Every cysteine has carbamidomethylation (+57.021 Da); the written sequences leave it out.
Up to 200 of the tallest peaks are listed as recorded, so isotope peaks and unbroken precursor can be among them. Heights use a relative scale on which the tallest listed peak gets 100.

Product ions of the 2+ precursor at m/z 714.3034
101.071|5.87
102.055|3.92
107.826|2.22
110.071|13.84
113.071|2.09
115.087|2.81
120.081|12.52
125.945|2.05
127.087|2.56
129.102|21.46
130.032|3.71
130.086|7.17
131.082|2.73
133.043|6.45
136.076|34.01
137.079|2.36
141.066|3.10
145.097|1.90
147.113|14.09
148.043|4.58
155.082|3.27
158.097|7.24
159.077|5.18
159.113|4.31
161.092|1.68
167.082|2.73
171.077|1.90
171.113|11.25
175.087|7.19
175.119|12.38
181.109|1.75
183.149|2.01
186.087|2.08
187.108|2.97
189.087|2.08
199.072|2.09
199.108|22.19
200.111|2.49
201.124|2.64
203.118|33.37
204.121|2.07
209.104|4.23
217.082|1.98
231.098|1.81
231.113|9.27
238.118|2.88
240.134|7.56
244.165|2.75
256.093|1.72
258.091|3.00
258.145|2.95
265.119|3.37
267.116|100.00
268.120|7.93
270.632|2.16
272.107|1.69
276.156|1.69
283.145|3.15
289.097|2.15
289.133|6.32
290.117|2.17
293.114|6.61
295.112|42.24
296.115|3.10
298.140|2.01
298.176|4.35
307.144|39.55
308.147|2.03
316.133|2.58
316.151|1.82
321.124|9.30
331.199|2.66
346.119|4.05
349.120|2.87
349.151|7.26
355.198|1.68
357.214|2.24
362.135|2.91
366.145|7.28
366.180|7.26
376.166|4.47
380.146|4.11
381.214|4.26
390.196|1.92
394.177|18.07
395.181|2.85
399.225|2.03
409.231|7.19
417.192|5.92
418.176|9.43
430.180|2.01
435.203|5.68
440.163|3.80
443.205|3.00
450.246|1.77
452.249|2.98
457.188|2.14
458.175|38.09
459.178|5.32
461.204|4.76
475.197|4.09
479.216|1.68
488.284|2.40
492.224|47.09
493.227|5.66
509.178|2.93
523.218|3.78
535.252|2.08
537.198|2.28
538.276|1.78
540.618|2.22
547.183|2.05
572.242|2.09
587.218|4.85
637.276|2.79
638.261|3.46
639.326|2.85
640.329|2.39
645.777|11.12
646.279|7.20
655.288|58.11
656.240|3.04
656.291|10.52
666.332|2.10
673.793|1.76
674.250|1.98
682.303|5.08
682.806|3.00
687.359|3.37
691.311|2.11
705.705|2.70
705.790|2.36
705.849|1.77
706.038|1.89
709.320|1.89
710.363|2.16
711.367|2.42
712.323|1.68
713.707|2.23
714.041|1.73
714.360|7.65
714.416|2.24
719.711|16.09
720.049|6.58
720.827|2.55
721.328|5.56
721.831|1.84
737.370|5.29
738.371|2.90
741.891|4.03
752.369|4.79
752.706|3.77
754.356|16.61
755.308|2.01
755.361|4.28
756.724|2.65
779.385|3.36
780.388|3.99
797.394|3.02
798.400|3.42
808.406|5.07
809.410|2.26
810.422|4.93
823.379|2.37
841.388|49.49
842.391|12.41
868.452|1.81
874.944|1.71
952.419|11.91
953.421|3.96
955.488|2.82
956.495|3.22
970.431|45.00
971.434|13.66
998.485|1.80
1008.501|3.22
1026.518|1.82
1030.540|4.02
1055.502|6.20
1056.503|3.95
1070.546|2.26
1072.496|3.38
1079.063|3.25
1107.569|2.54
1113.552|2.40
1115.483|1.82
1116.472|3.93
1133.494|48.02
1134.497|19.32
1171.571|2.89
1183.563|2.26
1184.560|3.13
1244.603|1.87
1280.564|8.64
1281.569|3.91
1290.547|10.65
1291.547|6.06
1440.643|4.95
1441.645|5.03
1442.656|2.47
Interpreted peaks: 147.11 [y1], 307.14 [y2], 435.20 [y3], 492.22 [y4], 655.29 [y5], 754.36 [y6], 841.39 [y7], 970.43 [y8], 1133.49 [y9], 1280.56 [y10], 295.11 [b2], 458.18 [b3], 587.22 [b4], 674.25 [b5], 129.10 [y1-H2O], 130.09 [y1-NH3], 289.13 [y2-H2O], 290.12 [y2-NH3], 417.19 [y3-H2O], 418.18 [y3-NH3], 475.20 [y4-NH3], 638.26 [y5-NH3], 823.38 [y7-H2O], 952.42 [y8-H2O], 1115.48 [y9-H2O], 1116.47 [y9-NH3], 231.11 [b2-CH4SO], 394.18 [b3-CH4SO], 440.16 [b3-H2O], 523.22 [b4-CH4SO], 656.24 [b5-H2O], 709.32 [b6-CH4SO], 755.31 [b6-H2O], 267.12 [a2], 430.18 [a3], 682.30 [precursor-CH4SO++], 705.79 [precursor-NH3++], 159.11 [int(SV-CO)], 186.09 [int(GQ)], 187.11 [int(SV)], 189.09 [int(ES-CO)], 199.07 [int(ES-H2O)], 217.08 [int(ES)], 265.12 [int(YE-CO)], 289.10 [int(QC)], 293.11 [int(YE)], 298.14 [int(ESV-H2O)], 316.15 [int(ESV)], 346.12 [int(GQC)], 349.15 [int(YGQ)], 362.14 [int(YES-H2O)], 380.15 [int(YES)], 479.22 [int(YESV)], 509.18 [int(YGQC)], 101.07 [Imm-Q], 102.06 [Imm-E], 120.08 [Imm-F], 133.04 [Imm-C(cam)], 136.08 [Imm-Y], 137.08 [Imm-Y isotope], 268.12 [a2 isotope], 296.12 [b2 isotope], 308.15 [y2 isotope], 395.18 [b3-CH4SO isotope], 459.18 [b3 isotope], 493.23 [y4 isotope], 656.29 [y5 isotope], 682.81 [precursor-CH4SO++ isotope], 755.36 [y6 isotope], 842.39 [y7 isotope], 953.42 [y8-H2O isotope], 971.43 [y8 isotope], 1134.50 [y9 isotope], 1281.57 [y10 isotope]
Peptide matches:
#1 M[+15.9949]FYESVYGQCK: 99%
Mods: oxidation on M1
Formula: C63H90N14O20S2
Mass error: +1.8 ppm
Intensity explained: 63%
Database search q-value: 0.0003
Protein's organism: Mus musculus
Residues whose order the peaks leave open: none
Probable second peptide in the scan: HAFSPVASVESASGETLHSPK, 3+, precursor 713.36. Ions: 209.10 [b2], 244.17 [y2], 331.20 [y3], 443.21 [b4], 639.33 [b6], 710.36 [b7], 797.39 [b8], 868.45 [y8], 955.49 [y9], 1026.52 [y10], 1113.55 [y11]

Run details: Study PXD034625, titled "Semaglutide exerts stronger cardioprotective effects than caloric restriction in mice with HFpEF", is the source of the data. The analysed material came from Mus musculus. Sample conditions: material: blood plasma. The proteins were cleaved with trypsin. Peptides were fragmented with HCD.